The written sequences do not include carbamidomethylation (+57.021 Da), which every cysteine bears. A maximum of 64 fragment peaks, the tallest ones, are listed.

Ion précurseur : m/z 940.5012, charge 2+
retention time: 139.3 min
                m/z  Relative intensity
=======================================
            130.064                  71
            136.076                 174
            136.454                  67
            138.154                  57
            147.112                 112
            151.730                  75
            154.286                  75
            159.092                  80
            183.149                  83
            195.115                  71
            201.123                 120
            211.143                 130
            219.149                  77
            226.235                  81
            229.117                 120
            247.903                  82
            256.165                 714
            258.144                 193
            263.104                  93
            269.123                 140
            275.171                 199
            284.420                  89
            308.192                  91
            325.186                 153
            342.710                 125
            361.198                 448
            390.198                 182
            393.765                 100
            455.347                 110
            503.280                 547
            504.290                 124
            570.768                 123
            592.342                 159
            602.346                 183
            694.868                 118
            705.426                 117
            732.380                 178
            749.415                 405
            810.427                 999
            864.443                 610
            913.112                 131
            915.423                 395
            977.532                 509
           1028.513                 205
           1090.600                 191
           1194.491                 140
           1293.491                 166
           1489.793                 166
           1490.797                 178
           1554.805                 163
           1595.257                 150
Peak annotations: 147.112 -> y1, 201.123 -> internal ID-28, 229.117 -> internal ID, 256.165 -> b3, 258.144 -> y2-17, 263.104 -> internal DF, 275.171 -> y2, 390.198 -> y3, 503.280 -> y4, 602.346 -> y5, 732.380 -> y6-17, 749.415 -> y6, 864.443 -> y7, 977.532 -> y8, 1090.600 -> y9, 1489.793 -> y14-64, 1490.797 -> b15
Leading candidate: AALAGGTTM[Oxidation]IIDFVLDQK, probability 0.90
Modified residues: oxidation on M9; Molecular formula: C83H138N20O27S; Calculated mass: 1878.9761 Da; Precursor mass error: +6.2 ppm; Intensity explained: 47%; Cleavages seen: 10 of 17; Protein: dihydropyrimidinase (MEDL_51072, A0A8S3U593); Location: 139-156; Species: Mytilus edulis; Order not fixed by the main ion series: A1-L3, A4-M9

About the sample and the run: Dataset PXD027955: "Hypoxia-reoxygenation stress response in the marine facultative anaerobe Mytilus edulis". The material is from Mytilus edulis. Conditions of this sample: material: digestive gland mitochondria; extract: phosphoprotein enrichment; treatment: normoxic control. Enzyme: trypsin. Source instrument: Q Exactive.